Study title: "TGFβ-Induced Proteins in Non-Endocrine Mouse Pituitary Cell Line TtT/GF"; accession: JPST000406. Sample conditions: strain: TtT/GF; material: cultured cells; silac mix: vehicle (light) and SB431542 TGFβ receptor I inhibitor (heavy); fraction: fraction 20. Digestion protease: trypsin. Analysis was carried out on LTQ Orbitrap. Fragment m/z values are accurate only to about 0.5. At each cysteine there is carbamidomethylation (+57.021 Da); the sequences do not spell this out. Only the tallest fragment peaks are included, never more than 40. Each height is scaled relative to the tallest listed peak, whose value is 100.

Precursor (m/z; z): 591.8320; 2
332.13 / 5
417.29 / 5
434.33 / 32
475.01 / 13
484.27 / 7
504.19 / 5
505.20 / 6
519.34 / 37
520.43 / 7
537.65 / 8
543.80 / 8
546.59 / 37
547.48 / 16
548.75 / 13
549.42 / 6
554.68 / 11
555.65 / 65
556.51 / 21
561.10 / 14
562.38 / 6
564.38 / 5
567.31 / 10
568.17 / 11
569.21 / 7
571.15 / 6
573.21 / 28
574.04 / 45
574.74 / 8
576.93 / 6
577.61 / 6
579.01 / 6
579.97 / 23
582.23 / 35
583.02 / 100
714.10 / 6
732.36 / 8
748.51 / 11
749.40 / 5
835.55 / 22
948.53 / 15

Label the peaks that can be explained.
434.33: y4+, 748.51: y7+ +NSI, 835.55: y8+ +S, 948.53: y9+ +L, 475.01: y9++, 549.42: b5+, 749.40: b7+ +SI, 732.36: b7-NH3+, 583.02: precursor-H2O++

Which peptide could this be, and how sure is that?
{"YALSNSIGPVR(+6)": "99%"}